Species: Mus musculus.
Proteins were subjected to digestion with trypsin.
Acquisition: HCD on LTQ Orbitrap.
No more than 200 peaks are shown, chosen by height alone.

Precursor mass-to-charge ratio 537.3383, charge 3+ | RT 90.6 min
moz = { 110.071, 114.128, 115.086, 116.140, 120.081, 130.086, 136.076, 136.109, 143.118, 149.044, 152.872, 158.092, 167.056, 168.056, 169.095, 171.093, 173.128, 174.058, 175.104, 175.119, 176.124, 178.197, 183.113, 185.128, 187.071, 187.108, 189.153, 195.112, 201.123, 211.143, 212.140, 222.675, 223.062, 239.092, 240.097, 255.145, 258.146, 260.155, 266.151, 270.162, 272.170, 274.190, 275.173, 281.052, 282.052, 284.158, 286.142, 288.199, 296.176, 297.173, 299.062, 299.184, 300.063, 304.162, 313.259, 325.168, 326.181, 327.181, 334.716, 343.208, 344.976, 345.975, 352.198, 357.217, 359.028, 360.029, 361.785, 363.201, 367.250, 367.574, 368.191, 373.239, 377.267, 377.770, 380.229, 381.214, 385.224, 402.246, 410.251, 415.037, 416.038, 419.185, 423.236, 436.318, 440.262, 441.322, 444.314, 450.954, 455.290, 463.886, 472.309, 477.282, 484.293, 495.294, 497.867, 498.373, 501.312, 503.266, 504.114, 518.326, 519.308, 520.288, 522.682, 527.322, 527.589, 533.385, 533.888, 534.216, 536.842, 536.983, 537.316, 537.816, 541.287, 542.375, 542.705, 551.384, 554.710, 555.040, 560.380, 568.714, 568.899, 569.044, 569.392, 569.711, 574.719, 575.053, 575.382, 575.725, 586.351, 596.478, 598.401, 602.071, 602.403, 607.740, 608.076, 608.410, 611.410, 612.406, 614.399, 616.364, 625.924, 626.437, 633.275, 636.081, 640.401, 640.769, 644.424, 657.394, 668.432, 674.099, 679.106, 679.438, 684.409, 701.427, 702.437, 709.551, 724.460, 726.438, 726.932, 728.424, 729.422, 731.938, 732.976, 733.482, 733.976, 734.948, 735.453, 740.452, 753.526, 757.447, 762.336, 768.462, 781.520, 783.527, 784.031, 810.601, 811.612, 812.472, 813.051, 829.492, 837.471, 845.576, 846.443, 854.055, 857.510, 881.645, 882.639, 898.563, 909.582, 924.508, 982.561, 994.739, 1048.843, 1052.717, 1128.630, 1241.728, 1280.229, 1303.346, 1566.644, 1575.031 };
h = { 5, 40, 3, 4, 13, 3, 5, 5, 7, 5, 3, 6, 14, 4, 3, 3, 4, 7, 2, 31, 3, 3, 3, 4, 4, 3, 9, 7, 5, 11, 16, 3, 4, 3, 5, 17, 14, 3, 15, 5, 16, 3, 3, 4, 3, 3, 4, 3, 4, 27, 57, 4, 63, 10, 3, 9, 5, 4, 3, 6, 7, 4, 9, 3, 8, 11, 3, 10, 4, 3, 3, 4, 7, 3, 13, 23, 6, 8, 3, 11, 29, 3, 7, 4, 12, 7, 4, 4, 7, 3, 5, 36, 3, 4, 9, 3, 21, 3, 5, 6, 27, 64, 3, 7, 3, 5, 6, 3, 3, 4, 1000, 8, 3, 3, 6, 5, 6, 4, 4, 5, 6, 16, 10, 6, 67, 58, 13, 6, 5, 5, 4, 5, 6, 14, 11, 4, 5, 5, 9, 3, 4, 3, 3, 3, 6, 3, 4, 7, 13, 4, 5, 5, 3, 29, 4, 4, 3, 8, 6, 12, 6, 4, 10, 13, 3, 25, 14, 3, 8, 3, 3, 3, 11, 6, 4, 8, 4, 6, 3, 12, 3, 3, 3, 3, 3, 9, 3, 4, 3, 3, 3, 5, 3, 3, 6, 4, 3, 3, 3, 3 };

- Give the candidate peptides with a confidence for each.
  [Dimethyl]-LAK[Dimethyl]IEGLQSLVNLR
Estimated confidence: good, 90%

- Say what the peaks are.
  a1 114.128, y1-NH3 158.092, y1 175.119, y1 iso1 176.124, y2 288.199, y5-NH3 2+ 299.184, b6 2+ 334.716, y3-NH3 385.224, y3 402.246, b8 2+ 455.290, y4-NH3 484.293, y4 501.312, b5 611.410, y5 614.399, b6 668.432, y6-NH3 684.409, y6 701.427, y6 iso1 702.437, y13-NH3 2+ 726.438, y13-NH3 2+ iso1 726.932, y13 2+ 734.948, y13 2+ iso1 735.453, a7 753.526, b7 781.520, y7-NH3 812.472, y7 829.492, b8 909.582, y9-NH3 982.561, y10 1128.630, y11 1241.728

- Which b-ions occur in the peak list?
  b5, b6, b7 and b8.

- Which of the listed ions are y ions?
  y1, y2, y3, y4, y5, y6, y7, y10, y11 and y13.

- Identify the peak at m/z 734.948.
  You are looking at y13 2+ at m/z 734.948, which corresponds to the last 13 residues (AKIEGLQSLVNLR), charge 2+.